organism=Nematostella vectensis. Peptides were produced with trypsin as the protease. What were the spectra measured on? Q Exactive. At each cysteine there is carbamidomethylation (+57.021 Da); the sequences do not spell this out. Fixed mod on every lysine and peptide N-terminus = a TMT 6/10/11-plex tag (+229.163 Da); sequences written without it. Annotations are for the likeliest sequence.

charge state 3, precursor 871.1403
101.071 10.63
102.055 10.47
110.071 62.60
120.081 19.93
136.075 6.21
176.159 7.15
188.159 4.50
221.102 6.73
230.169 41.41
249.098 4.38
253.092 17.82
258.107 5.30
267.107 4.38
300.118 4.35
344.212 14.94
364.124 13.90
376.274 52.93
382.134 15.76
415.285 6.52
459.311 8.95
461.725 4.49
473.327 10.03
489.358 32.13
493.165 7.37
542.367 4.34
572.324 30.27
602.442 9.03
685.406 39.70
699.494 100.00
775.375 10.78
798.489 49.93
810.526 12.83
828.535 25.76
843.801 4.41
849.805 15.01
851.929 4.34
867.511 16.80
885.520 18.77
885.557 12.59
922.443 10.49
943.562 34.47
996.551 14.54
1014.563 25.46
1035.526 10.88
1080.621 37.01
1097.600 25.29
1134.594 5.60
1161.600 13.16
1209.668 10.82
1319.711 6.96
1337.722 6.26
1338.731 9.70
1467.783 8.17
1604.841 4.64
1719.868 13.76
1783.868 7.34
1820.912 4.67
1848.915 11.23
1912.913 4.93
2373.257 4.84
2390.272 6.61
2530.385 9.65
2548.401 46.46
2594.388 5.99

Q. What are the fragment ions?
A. 376.274 -> y1, 489.358 -> y2, 602.442 -> y3, 699.494 -> y4, 828.535 -> y5, 943.562 -> y6, 1080.621 -> y7, 1209.668 -> y8, 1337.722 -> y9, 1134.594 -> y17²⁺, 344.212 -> b1, 572.324 -> b3, 685.406 -> b4, 798.489 -> b5, 885.520 -> b6, 1014.563 -> b7, 1161.600 -> b8, 1783.868 -> b13, 1912.913 -> b14, 810.526 -> y5-H2O, 1319.711 -> y9-H2O, 867.511 -> b6-H2O, 996.551 -> b7-H2O, 1097.600 -> b8-CH4SO, 1467.783 -> b11-CH4SO, 1604.841 -> b12-CH4SO, 1719.868 -> b13-CH4SO, 1848.915 -> b14-CH4SO, 415.285 -> a2, 849.805 -> p-CH4SO³⁺, 249.098 -> internal EH-H2O, 253.092 -> internal HD, 258.107 -> internal QE, 267.107 -> internal EH, 364.124 -> internal EHD-H2O, 382.134 -> internal EHD, 101.071 -> Imm-Q, 102.055 -> Imm-E, 110.071 -> Imm-H, 230.169 -> whole tag, 1338.731 -> y9+i

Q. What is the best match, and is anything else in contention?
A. NVELLSEM[Oxidation]IQEHDEPILK - near certain, 99%

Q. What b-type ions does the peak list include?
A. b1, b3, b4, b5, b6, b7, b8, b13 and b14.